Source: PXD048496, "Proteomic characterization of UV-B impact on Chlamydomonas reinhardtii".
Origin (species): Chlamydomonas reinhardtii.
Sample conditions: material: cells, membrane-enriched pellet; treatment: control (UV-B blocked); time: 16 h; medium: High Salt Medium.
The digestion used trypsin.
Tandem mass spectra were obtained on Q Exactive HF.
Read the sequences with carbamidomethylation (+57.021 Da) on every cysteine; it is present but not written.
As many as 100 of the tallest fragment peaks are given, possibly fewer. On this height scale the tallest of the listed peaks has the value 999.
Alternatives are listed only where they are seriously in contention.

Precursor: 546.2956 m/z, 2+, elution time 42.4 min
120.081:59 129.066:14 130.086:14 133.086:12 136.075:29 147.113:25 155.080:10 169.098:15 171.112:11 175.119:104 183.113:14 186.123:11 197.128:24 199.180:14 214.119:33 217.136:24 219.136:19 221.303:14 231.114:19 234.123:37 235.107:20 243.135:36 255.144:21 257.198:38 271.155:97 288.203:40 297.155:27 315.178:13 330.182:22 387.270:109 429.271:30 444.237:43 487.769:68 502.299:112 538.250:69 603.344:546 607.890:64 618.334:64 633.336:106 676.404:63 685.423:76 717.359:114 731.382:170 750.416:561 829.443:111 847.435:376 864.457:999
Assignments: {"175.119": "y1", "288.203": "y2", "387.270": "y3", "502.299": "y4", "603.344": "y5", "750.416": "y6", "864.457": "y7", "129.066": "b2", "847.435": "y7-NH3", "186.123": "internal VN-CO", "214.119": "internal VN", "120.081": "immonium F"}
Candidates:
- AGVNFTDVIR [near certain]
Modifications: none | Elemental formula: C48H78N14O15 | Share of listed intensity explained: 66% | Cleavages seen: 8 of 9 | From protein: Chloroplast RNase J variant 1 (RNJ1, B2YFW5) | Taxon: Chlamydomonas reinhardtii